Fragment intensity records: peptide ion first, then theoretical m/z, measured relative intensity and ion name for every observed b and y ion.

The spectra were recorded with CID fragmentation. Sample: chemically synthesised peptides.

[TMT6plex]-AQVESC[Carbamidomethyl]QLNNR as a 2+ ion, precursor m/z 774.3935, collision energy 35
289.16	6	y2
301.21	33	b1
402.69	2	y6^2
403.20	9	y3
429.27	69	b2
446.21	1	y7^2
516.29	17	y4
528.33	48	b3
644.35	13	y5
657.38	100	b4
744.41	37	b5
804.38	15	y6
891.41	94	y7
904.44	21	b6
1020.45	63	y8
1032.50	43	b7
1119.52	49	y9
1145.58	39	b8
1247.58	49	y10
1259.63	21	b9
1373.67	28	b10

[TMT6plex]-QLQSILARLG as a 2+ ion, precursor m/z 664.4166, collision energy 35
321.72	8	y6^2
345.22	2	y3
358.23	20	b1
365.23	2	y7^2
416.26	3	y4
471.31	16	b2
485.81	11	y9^2
529.35	40	y5
570.36	72	b8^2
599.37	19	b3
626.90	100	b9^2
642.43	77	y6
686.40	14	b4
729.46	15	y7
799.49	23	b5
857.52	14	y8
912.57	13	b6
970.60	22	y9
983.61	7	b7
1139.71	1	b8

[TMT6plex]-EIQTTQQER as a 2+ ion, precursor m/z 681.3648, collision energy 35
304.16	2	y2
331.17	33	y5^2
359.21	67	b1
381.69	65	y6^2
432.22	5	y3
472.30	53	b2
560.28	15	y4
600.36	89	b3
661.33	20	y5
701.40	36	b4
762.37	51	y6
802.45	53	b5
890.43	65	y7
930.51	47	b6
1003.52	100	y8
1058.57	35	b7
1187.61	67	b8

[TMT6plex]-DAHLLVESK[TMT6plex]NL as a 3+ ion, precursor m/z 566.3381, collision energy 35
277.15	21	b3^2
333.69	100	b4^2
345.20	12	b1
390.23	94	b5^2
416.23	6	b2
439.77	88	b6^2
459.78	6	y6^2
504.29	67	b7^2
516.32	9	y7^2
547.81	30	b8^2
553.29	36	b3
603.40	21	y3
666.38	18	b4
676.91	6	y10^2
690.43	48	y4
726.43	12	b9^2
779.46	12	b5
783.46	3	b10^2
819.48	70	y5
878.53	3	b6
918.55	36	y6
1031.63	6	y7

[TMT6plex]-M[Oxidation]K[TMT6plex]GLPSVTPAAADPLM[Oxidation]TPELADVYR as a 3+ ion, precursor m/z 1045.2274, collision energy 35
338.18	1	y2
377.21	1	b1
437.25	7	y3
452.79	4	b4^2
544.83	5	b6^2
552.28	6	y4
594.36	11	b7^2
623.31	12	y5
644.89	36	b8^2
662.33	2	y11^2
693.41	2	b9^2
710.86	19	y12^2
728.93	16	b10^2
734.46	2	b2
736.40	7	y6
764.45	25	b11^2
768.37	12	y13^2
791.48	2	b3
799.97	24	b12^2
803.89	2	y14^2
839.41	2	y15^2
857.48	100	b13^2
865.44	3	y7
874.93	2	y16^2
904.57	13	b4
906.01	8	b14^2
923.46	16	y17^2
962.49	51	y8
973.98	5	y18^2
1001.62	6	b5
1063.54	23	y9
1086.59	8	b17^2
1088.65	3	b6
1115.56	7	y21^2
1135.12	1	b18^2
1187.72	11	b7
1199.64	4	b19^2
1200.61	4	y23^2
1210.58	13	y10
1256.18	4	b20^2
1288.77	29	b8
1291.70	7	b21^2
1323.66	5	y11
1349.22	11	b22^2
1379.24	2	y24^2
1398.75	8	b23^2
1420.71	79	y12
1456.86	6	b10
1480.28	3	b24^2
1527.90	4	b11
1535.74	20	y13
1598.93	7	b12
1606.78	11	y14
1677.82	6	y15
1713.96	22	b13
1748.85	2	y16
1845.91	14	y17
1946.95	3	y18

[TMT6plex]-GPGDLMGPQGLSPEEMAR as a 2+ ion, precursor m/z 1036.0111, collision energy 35
377.20	6	y3
384.24	1	b2
441.27	3	b3
506.24	9	y4
556.29	100	b4
635.28	1	y5
669.38	18	b5
732.33	20	y6
800.42	27	b6
819.37	21	y7
857.44	19	b7
892.92	7	y17^2
932.45	5	y8
954.49	2	b8
989.47	14	y9
1082.55	11	b9
1139.57	9	b10
1214.58	20	y11
1252.66	18	b11
1271.60	41	y12
1339.69	17	b12
1402.65	19	y13
1515.73	73	y14
1565.78	6	b14
1630.76	2	y15
1687.78	1	y16
1694.83	4	b15
1784.83	7	y17
1825.87	1	b16
1896.90	4	b17